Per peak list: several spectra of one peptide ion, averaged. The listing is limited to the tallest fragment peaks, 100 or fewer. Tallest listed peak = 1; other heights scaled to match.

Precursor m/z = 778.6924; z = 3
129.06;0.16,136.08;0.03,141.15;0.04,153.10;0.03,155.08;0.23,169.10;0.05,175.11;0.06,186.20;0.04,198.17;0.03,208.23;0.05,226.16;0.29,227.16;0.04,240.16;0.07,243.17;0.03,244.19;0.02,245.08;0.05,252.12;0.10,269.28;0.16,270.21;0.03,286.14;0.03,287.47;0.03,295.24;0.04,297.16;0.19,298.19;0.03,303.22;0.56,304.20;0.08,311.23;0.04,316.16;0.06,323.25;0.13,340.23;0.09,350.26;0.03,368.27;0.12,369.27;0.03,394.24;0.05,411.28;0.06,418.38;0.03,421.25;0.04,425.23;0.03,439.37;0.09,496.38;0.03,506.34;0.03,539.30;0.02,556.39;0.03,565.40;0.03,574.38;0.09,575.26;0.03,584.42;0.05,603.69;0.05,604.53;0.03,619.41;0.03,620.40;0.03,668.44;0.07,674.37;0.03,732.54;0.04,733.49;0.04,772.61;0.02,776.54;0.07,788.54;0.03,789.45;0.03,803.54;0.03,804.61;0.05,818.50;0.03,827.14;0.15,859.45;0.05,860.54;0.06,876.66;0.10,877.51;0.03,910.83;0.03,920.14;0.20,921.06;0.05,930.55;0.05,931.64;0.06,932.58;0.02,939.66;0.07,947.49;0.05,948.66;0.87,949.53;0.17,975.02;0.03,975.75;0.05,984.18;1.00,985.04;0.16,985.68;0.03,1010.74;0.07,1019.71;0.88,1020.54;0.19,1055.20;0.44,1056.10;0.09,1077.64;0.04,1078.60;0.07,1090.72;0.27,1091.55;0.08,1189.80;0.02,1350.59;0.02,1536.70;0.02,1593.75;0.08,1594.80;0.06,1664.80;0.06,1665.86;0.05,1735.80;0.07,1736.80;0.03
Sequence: GPAAAAGSVTSEEELSGMDRDQR, near certain
Formula: C92H152N30O39S
Intensity explained: 64%
Fragment ions: {"y1": 175.11, "y2": 303.22, "y3": 418.38, "y4": 574.38, "y9": 1077.64, "y9²⁺": 539.30, "y11²⁺": 668.44, "y13²⁺": 776.54, "y14²⁺": 827.14, "y15²⁺": 876.66, "y16²⁺": 920.14, "y17²⁺": 948.66, "y18²⁺": 984.18, "y19²⁺": 1019.71, "y20²⁺": 1055.20, "y21²⁺": 1090.72, "b2": 155.08, "b3": 226.16, "b4": 297.16, "b5": 368.27, "b7": 496.38, "y7-H2O": 859.45, "y8-NH3": 947.49, "b3-H2O": 208.23, "b5-H2O": 350.26, "b6-H2O": 421.25, "a3": 198.17, "a4": 269.28, "a5": 340.23, "y7²⁺ or b6": 439.37, "b5 isotope": 369.27, "y4 isotope": 575.26}

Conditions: The sample was sourced from Zea mays. Fragmentation was carried out by HCD. Fragments were measured at unit resolution, so match them within 0.5 m/z.